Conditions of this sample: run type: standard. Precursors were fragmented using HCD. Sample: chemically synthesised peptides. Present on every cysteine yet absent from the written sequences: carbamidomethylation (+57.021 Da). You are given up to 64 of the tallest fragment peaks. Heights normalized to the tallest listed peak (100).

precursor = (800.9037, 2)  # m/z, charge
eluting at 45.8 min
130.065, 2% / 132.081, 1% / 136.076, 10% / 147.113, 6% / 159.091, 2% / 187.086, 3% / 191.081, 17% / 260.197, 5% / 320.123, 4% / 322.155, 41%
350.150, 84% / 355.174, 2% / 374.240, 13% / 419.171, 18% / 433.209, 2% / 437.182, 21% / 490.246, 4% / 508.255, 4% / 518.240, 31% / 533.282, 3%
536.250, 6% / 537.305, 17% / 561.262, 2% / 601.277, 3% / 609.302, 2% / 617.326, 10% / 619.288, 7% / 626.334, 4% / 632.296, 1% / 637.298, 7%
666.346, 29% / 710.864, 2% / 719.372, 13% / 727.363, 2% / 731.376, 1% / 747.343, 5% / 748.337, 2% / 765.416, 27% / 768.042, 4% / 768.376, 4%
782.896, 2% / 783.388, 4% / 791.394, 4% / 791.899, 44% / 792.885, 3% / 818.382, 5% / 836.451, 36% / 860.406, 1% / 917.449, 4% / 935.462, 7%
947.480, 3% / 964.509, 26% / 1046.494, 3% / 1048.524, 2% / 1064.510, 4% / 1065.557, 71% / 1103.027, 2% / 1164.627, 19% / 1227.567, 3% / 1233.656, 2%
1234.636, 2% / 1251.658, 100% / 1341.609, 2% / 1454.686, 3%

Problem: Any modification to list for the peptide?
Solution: None to report.

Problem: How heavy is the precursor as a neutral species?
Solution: 1599.793 Da, i.e. (m/z − 1.00728) × 2.

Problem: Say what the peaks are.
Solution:
- 147.113: y1 +K
- 260.197: y2 +L
- 374.240: y3 +N
- 537.305: y4 +Y
- 666.346: y5 +E
- 765.416: y6 +V
- 836.451: y7 +A
- 964.509: y8 +Q
- 1065.557: y9 +T
- 533.282: y9^2
- 1164.627: y10 +V
- 1251.658: y11 +S
- 626.334: y11^2
- 719.372: y12^2 +W
- 350.150: b2 +YW
- 437.182: b3 +S
- 536.250: b4 +V
- 637.298: b5 +T
- 935.462: b8 +QAV
- 1064.510: b9 +E
- 1227.567: b10 +Y
- 1341.609: b11 +N
- 1454.686: b12 +L
- 947.480: y8-17
- 1048.524: y9-17
- 1233.656: y11-18
- 1234.636: y11-17
- 617.326: y11-18^2
- 710.864: y12-17^2
- 419.171: b3-18
- 518.240: b4-18
- 619.288: b5-18
- 747.343: b6-18
- 748.337: b6-17
- 818.382: b7-18
- 917.449: b8-18
- 1046.494: b9-18
- 322.155: a2
- 508.255: a4
- 609.302: a5
- 791.899: precursor-18^2
- 136.076: imm Y
- 159.091: imm W

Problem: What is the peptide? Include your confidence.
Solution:
  YWSVTQAVEYNLK, probability 99%

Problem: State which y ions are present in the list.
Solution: y1, y2, y3, y4, y5, y6, y7, y8, y9, y10, y11 and y12.

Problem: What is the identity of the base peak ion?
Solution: The peak at m/z 1251.658 comes from y11, that is, the last 11 residues (SVTQAVEYNLK), charge 1+.

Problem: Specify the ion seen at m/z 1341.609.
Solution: m/z 1341.609 is assigned as b11, that is, the first 11 residues (YWSVTQAVEYN), charge 1+.

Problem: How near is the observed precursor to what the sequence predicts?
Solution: Since the calculated m/z is 800.9039, the error works out to -0.3 ppm.